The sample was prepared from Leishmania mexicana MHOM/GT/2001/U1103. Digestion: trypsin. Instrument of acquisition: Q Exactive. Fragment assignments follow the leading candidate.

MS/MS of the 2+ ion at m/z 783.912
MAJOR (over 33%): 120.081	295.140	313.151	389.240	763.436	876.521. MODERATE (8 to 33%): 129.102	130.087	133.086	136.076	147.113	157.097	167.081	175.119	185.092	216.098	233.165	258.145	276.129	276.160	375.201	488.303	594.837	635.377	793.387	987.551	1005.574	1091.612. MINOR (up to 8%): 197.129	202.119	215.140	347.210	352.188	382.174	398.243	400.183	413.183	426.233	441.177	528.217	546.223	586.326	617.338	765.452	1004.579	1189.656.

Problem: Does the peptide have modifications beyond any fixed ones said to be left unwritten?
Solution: None to report.

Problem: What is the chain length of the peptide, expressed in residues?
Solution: It has 14 residues.

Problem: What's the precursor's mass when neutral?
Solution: By the relation M = (m/z − 1.00728) × 2, M is 1565.809 Da.

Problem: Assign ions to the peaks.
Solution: 763.436 (y7); 313.151 (int. PSQ); 389.240 (y3); 876.521 (y8); 120.081 (F immonium); 295.140 (int. PSQ-H2O); 185.092 (int. SP); 147.113 (y1); 157.097 (int. SP-CO); 1091.612 (y10); 375.201 (int. GAFV); 136.076 (Y immonium); 129.102 (y1-H2O); 258.145 (y2-H2O); 635.377 (y5); 594.837 (y11++); 130.087 (y1-NH3); 987.551 (y9-NH3); 167.081 (int. SP-H2O); 216.098 (int. SQ); 426.233 (int. PSQI); 400.183 (int. SPSQ); 586.326 (y11-NH3++); 546.223 (b5-NH3); 1004.579 (y9)

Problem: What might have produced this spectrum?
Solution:
1. QYSPSQIGAFVLEK (confidence 0.99)

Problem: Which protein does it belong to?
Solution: Heat shock 70-related protein 1, mitochondrial (LMXM_29_2550, E9B125), residues 134 to 147.

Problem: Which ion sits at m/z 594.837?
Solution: m/z 594.837 represents y11++, namely the last 11 residues (PSQIGAFVLEK), charge 2+.